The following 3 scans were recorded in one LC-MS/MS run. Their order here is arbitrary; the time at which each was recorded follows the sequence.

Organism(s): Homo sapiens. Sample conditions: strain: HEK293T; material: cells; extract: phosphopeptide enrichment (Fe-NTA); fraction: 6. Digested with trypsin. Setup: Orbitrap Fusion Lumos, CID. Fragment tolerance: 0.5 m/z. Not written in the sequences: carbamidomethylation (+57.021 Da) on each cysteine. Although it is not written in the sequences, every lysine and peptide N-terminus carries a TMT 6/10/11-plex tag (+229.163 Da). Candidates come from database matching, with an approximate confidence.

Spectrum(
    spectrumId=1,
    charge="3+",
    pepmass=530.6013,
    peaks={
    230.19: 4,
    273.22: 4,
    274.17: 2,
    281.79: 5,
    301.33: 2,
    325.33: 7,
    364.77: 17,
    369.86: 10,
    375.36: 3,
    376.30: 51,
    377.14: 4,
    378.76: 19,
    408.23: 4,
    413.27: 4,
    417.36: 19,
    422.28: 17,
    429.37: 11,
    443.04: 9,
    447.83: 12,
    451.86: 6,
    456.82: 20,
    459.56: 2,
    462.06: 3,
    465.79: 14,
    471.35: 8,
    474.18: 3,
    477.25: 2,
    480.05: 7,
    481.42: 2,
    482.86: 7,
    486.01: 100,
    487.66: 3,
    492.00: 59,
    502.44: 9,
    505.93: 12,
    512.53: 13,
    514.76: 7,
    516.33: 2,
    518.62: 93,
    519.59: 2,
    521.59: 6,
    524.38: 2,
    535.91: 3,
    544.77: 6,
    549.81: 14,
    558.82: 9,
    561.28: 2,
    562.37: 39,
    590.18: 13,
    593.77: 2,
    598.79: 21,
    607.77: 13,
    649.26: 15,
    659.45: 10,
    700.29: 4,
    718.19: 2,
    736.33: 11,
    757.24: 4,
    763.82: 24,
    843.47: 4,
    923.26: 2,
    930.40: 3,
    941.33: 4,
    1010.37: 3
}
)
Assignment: SSSVS[Phospho]PSSWK (98%)
Identified fragments: 376.30: y1, 562.37: y2, 598.79: b9-H2O^2, 378.76: b6-H3PO4^2, 417.36: y5^2, 422.28: b7-H3PO4^2, 649.26: y3, 465.79: b8-H3PO4^2, 607.77: b9^2, 590.18: b4, 505.93: b8-H2O^2, 736.33: y4, 558.82: b9-H3PO4^2, 471.35: b7^2, 514.76: b8^2, 451.86: y6-H3PO4^2, 544.77: y8-H3PO4^2, 377.14: y1 iso1, 757.24: b5, 843.47: b7-H3PO4, 941.33: b7, 930.40: b8-H3PO4, 1010.37: b8-H2O, 593.77: y8^2
Elution time: 36.1 minutes

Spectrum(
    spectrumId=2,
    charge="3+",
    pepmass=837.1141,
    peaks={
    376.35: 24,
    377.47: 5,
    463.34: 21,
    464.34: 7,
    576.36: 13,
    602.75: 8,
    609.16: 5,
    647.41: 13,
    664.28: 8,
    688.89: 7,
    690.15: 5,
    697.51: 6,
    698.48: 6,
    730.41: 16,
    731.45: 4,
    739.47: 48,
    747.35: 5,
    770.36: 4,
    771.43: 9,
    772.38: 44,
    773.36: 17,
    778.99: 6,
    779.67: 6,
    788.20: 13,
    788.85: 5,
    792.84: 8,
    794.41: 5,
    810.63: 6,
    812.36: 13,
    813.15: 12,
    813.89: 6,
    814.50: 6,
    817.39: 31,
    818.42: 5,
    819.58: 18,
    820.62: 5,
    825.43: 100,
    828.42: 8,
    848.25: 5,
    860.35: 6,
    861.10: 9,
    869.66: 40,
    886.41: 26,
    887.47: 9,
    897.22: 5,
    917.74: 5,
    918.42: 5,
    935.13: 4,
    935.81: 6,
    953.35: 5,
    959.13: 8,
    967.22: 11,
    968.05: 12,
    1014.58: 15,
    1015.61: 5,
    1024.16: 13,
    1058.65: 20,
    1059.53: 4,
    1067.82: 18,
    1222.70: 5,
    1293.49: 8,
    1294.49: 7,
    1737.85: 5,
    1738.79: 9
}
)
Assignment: AS[Phospho]PVTTSPTAATTQNPVLSK (95%)
Identified fragments: 739.47: b13-H2O^2, 772.38: y5, 869.66: b15^2, 886.41: y6, 376.35: y1, 463.34: y2, 1058.65: b19-H2O^2, 1067.82: b19^2, 773.36: y5 iso1, 730.41: y12^2, 1014.58: y7, 1024.16: b18^2, 647.41: b11^2, 812.36: b14^2, 576.36: y3, 967.22: b17^2, 887.47: y6 iso1, 664.28: b4, 1293.49: b11, 602.75: b10-H2O^2, 464.34: y2 iso1, 688.89: b12-H2O^2, 1294.49: b11 iso1, 860.35: b15-H2O^2, 778.99: y13^2, 747.35: b5-H2O, 953.35: b7, 1737.85: b15, 848.25: b6-H2O, 1222.70: b10, 377.47: y1 iso1, 1015.61: y7 iso1
Elution time: 52.7 minutes

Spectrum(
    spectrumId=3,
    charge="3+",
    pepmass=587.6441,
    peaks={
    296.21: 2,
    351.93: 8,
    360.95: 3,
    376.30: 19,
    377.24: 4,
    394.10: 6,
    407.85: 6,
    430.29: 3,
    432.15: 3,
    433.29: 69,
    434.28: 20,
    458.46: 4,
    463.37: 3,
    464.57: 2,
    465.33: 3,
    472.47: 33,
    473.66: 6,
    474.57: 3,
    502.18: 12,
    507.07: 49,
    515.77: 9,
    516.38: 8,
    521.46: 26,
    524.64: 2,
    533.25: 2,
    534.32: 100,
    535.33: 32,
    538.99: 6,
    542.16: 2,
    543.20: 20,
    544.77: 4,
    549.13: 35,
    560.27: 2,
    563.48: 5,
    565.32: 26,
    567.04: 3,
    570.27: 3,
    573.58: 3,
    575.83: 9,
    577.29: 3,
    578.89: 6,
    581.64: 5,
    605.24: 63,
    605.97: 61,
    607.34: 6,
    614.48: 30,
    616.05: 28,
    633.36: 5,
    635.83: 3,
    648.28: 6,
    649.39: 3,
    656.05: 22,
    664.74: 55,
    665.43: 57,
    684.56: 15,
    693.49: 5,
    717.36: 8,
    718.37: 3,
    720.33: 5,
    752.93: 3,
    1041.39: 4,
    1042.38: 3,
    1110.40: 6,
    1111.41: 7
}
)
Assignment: SIFAS[Phospho]PESVTGK (99%)
Identified fragments: 534.32: y3, 433.29: y2, 605.24: b9-H2O^2, 664.74: b10^2, 472.47: b7-H3PO4^2, 535.33: y3 iso1, 614.48: b9^2, 616.05: b10-H3PO4^2, 521.46: b7^2, 656.05: b10-H2O^2, 434.28: y2 iso1, 376.30: y1, 684.56: b11-H2O^2, 515.77: b8-H3PO4^2, 717.36: b5-H3PO4, 648.28: b4, 407.85: b6-H3PO4^2, 633.36: y4, 720.33: y5, 693.49: b11^2, 1041.39: b7, 377.24: y1 iso1, 718.37: b5-H3PO4 iso1, 577.29: b3, 430.29: b2, 1042.38: b7 iso1, 649.39: b4 iso1
Elution time: 65.1 minutes